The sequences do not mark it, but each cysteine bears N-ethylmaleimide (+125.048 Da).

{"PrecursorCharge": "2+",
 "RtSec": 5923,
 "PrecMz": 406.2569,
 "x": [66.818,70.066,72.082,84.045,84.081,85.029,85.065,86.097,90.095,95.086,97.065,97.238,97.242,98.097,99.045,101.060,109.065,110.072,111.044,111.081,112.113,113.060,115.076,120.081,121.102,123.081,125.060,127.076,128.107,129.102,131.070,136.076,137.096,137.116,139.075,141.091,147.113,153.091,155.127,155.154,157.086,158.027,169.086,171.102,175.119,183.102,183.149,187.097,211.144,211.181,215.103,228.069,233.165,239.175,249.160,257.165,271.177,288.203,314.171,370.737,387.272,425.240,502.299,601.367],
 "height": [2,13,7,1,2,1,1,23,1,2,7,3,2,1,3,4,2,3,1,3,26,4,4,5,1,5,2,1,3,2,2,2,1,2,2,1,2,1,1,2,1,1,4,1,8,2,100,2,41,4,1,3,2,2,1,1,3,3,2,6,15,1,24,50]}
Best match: [Delta:H(2)C(2)]-ALVDVLR
ID confidence: fair
Other candidates: nothing close
Fragment matches: a1+ 70.066, immonium V 72.082, immonium L/I 86.097, y1+ 175.119, a2+ 183.149, b2+ 211.144, int VD 215.103, y2-NH3+ 271.177, y2+ 288.203, int VDV 314.171, y3+ 387.272, b4+ 425.240, y4+ 502.299, y5+ 601.367

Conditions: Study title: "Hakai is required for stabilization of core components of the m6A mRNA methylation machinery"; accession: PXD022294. Sample: Drosophila melanogaster. Experimental condition: strain: S2R+; material: cells; silac mix: Hakai knockdown (heavy) vs lacZ control knockdown (light), forward. Protease: trypsin. Instrument: Q Exactive Plus (fragmentation by HCD).